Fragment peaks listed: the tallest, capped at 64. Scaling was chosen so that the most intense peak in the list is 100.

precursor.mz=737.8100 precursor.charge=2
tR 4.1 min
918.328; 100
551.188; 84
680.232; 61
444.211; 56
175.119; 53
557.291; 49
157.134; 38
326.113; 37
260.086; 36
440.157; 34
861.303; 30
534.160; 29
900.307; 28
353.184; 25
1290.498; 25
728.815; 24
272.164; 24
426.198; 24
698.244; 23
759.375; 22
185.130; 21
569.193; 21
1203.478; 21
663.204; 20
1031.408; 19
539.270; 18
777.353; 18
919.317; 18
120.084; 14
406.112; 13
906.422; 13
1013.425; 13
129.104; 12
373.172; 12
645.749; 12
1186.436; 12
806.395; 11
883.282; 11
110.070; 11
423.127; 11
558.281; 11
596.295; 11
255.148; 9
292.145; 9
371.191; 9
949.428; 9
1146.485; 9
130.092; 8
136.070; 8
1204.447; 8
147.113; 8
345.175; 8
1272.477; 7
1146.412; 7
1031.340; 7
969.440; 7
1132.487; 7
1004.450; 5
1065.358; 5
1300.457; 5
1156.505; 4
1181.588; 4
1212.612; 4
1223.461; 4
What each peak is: 175.119 [y1], 326.113 [y2], 440.157 [y3], 569.193 [y4], 698.244 [y5], 861.303 [y6], 918.328 [y7], 1031.408 [y8], 1203.478 [y10], 1290.498 [y11], 645.749 [y11++], 185.130 [b2], 272.164 [b3], 444.211 [b5], 557.291 [b6], 906.422 [b9], 423.127 [y3-NH3], 551.188 [y4-H2O], 680.232 [y5-H2O], 900.307 [y7-H2O], 1186.436 [y10-NH3], 1272.477 [y11-H2O], 426.198 [b5-H2O], 596.295 [b7-H2O], 759.375 [b8-H2O], 1132.487 [b11-NH3], 157.134 [a2], 728.815 [precursor-H2O++], 260.086 [int. SGD], 373.172 [int. LSGD]
Sequences that fit: {"ALSGDLGYEENC[Trioxidation]R": "90%"}
Modifications: trioxidation on C12 | Elemental formula: C58H91N17O26S | Mass error: +0.9 ppm | Bond coverage: 10 of 12 | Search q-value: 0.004 | Stretches of unproven order: A1-L2, G4-D5

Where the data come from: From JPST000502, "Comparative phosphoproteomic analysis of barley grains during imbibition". The sample: organism: Hordeum vulgare; strain: Golden Promise; material: embryo; extract: phosphopeptide enrichment (HAMMOC, titania). Digestion: trypsin. Analysis was carried out on TripleTOF 5600.